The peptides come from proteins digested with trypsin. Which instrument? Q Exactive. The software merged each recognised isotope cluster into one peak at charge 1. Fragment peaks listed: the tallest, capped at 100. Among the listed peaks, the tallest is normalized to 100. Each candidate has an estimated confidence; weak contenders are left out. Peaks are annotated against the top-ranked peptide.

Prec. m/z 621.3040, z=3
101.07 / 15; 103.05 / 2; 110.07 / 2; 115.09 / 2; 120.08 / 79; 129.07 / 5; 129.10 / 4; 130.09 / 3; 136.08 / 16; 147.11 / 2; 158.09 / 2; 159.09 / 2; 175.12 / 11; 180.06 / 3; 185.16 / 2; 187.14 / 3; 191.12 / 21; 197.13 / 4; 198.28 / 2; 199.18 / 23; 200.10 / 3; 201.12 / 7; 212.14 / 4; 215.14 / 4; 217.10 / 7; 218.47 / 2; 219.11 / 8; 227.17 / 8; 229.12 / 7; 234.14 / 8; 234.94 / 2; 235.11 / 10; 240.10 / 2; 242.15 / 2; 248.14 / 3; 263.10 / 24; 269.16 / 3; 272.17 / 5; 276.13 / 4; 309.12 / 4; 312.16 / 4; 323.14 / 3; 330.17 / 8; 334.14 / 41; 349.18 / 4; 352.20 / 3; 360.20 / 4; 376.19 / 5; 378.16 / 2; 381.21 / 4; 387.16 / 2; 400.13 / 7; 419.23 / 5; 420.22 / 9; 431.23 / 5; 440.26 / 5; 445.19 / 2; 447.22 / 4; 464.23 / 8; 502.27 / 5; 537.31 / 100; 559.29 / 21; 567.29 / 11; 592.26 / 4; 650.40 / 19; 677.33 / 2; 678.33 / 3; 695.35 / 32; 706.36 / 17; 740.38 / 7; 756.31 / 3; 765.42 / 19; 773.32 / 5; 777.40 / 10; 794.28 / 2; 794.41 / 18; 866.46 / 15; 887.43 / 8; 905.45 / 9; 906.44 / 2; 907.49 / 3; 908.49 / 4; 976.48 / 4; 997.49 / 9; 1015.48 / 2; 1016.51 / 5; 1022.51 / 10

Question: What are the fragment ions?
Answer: 175.12 -> y1 | 360.20 -> y3 | 431.23 -> y4 | 502.27 -> y5 | 559.29 -> y6 | 706.36 -> y7 | 777.40 -> y8 | 905.45 -> y10 | 976.48 -> y11 | 773.32 -> b6 | 158.09 -> y1-NH3 | 240.10 -> b2-H2O | 400.13 -> b3-H2O | 200.10 -> int(AGA) | 242.15 -> int(LAG) | 276.13 -> int(AFG) | 101.07 -> immonium Q | 120.08 -> immonium F

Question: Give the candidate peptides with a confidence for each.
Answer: EQC(+57.02)LNQLAGAAFGAAGQR
Conf.: 99%
Alternatives: none